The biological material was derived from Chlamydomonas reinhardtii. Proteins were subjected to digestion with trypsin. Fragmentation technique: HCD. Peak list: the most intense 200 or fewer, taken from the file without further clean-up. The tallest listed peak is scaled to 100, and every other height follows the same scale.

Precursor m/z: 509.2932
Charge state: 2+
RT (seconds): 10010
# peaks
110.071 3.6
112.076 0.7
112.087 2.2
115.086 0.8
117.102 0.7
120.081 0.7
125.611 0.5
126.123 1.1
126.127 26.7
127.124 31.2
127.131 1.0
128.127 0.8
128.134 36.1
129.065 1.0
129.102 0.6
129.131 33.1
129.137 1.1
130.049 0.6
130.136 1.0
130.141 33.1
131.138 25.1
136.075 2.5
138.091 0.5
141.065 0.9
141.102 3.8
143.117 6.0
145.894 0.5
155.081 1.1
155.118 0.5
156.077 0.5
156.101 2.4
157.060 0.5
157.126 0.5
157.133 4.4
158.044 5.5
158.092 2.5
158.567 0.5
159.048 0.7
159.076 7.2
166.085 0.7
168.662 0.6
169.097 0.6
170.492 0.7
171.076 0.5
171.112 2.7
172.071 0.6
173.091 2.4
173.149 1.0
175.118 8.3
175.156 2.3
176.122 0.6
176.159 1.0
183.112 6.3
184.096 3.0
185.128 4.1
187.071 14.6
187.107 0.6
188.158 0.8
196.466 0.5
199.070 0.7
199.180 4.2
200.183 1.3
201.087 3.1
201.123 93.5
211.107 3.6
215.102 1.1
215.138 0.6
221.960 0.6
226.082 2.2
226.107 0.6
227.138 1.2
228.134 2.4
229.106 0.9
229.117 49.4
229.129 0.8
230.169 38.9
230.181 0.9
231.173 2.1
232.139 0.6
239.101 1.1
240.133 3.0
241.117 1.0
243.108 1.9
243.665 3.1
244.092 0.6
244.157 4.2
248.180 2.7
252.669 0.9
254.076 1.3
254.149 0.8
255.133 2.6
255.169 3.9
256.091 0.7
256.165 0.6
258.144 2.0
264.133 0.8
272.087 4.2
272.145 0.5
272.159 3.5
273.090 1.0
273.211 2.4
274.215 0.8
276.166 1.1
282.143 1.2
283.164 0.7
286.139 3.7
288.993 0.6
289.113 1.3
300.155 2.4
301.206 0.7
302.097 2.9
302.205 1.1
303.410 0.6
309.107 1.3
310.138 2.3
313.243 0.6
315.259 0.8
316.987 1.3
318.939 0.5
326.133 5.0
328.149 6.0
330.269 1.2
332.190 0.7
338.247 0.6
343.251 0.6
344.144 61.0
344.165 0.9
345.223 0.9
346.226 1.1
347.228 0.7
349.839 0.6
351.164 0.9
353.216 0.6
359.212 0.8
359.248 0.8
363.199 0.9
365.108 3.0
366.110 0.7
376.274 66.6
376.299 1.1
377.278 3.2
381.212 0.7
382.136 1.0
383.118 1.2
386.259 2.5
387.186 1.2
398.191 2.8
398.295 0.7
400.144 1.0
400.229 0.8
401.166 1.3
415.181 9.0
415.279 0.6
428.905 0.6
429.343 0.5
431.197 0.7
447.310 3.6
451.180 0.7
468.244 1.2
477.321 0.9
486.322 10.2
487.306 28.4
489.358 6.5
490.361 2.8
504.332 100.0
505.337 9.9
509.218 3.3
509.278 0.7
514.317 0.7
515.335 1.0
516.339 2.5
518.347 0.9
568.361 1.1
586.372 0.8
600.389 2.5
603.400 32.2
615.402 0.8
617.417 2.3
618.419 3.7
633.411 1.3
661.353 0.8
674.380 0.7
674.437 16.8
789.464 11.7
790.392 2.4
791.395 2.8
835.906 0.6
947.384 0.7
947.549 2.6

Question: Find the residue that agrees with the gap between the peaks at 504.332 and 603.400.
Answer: The gap equals 99.068 and corresponds to valine (V), which has a residue mass of 99.068.

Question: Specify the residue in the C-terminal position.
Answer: Lysine (K).

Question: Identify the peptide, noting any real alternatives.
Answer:
  DLDAVQK[+229.1629] - secure, 98%

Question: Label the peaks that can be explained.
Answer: 376.274 = y1, 504.332 = y2, 603.400 = y3, 674.437 = y4, 789.464 = y5, 229.117 = b2, 344.144 = b3, 415.181 = b4, 359.248 = y1-NH3, 486.322 = y2-H2O, 487.306 = y2-NH3, 586.372 = y3-NH3, 211.107 = b2-H2O, 326.133 = b3-H2O, 201.123 = a2, 387.186 = a4, 143.117 = int(AV-CO), 159.076 = int(DA-CO), 171.112 = int(AV), 187.071 = int(DA), 228.134 = int(VQ), 286.139 = int(DAV), 300.155 = int(LDA), 230.169 = whole tag, 126.123 = reporter ion, 126.127 = reporter ion, 127.124 = reporter ion, 127.131 = reporter ion, 128.127 = reporter ion, 128.134 = reporter ion, 129.131 = reporter ion, 129.137 = reporter ion, 130.136 = reporter ion, 130.141 = reporter ion, 131.138 = reporter ion, 231.173 = whole tag 13C, 377.278 = y1 13C, 505.337 = y2 13C

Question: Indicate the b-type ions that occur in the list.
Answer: b2, b3 and b4.

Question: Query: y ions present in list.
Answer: y1, y2, y3, y4 and y5.